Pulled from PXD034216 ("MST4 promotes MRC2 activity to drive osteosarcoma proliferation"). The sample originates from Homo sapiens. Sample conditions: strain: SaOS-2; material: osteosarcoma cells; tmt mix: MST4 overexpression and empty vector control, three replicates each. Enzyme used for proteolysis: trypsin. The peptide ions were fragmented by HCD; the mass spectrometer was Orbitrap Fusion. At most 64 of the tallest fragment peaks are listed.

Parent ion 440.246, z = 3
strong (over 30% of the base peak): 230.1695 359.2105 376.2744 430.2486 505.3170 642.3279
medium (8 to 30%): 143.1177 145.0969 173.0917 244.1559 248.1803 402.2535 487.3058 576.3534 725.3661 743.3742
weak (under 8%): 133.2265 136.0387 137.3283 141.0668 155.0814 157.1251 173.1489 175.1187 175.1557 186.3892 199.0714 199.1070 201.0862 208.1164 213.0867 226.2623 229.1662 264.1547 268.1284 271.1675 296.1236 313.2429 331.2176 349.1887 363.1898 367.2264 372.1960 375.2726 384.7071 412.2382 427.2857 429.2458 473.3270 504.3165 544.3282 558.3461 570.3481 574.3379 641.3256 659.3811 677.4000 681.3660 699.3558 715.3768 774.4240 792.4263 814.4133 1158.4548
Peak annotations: y_1 +K[TMT6plex] 376.2744, y_2 +E 505.3170, y_3 +A 576.3534, y_4 +T 677.4000, y_5 +D 792.4263, b_1 +[TMT6plex]-E 359.2105, b_2 +A 430.2486, b_4 +PD 642.3279, b_5 +T 743.3742, b_6 +A 814.4133, y_2-H2O 487.3058, y_2-H2O²⁺ 244.1559, y_3-H2O 558.3461, y_5-H2O 774.4240, b_2-H2O 412.2382, b_5-H2O 725.3661, a_1 331.2176, a_2 402.2535, a_5 715.3768, internal TA-CO 145.0969, internal TA-H2O 155.0814, internal TA 173.0917, internal AE 201.0862, internal PD 213.0867, whole tag 230.1695
Likeliest peptide: [TMT6plex]-EAPDTAEK[TMT6plex], probability 99%
Mods: a TMT 6/10/11-plex tag on the N-terminus and a TMT 6/10/11-plex tag on K8; Calculated monoisotopic mass: 1317.7182 Da; Bonds covered: 7 of 7; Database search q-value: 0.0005; Measured neutral mass: 1317.716 Da; Order taken from the database: none